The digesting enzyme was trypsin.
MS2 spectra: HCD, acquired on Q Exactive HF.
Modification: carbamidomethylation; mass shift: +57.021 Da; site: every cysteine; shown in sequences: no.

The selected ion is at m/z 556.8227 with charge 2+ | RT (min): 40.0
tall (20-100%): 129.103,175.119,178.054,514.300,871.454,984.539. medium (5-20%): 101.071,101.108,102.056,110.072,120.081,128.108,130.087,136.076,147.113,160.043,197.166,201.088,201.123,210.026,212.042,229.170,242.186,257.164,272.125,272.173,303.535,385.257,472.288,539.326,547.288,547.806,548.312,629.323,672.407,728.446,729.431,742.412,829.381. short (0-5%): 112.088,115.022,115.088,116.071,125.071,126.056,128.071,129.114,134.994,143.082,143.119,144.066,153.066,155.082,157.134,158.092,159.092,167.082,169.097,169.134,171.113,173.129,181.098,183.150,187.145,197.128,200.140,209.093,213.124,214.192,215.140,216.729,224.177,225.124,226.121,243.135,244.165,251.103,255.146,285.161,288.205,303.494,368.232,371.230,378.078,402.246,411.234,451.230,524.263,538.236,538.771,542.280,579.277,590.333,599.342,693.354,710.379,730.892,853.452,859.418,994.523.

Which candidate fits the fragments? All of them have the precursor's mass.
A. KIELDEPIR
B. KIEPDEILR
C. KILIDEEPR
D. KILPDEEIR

Select A (KIELDEPIR). Number of matched b and y ions: 11 for A, 7 for B, 5 for C and 5 for D.

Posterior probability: 0.99
Fragment matches: 175.119 -> y1 | 288.205 -> y2 | 385.257 -> y3 | 514.300 -> y4 | 629.323 -> y5 | 742.412 -> y6 | 871.454 -> y7 | 984.539 -> y8 | 242.186 -> b2 | 371.230 -> b3 | 599.342 -> b5 | 158.092 -> y1-NH3 | 368.232 -> y3-NH3 | 853.452 -> y7-H2O | 224.177 -> b2-H2O | 710.379 -> b6-H2O | 101.108 -> a1 | 214.192 -> a2 | 548.312 -> parent-NH3++ | 102.056 -> imm. E | 112.088 -> imm. R-NH3 | 129.114 -> imm. R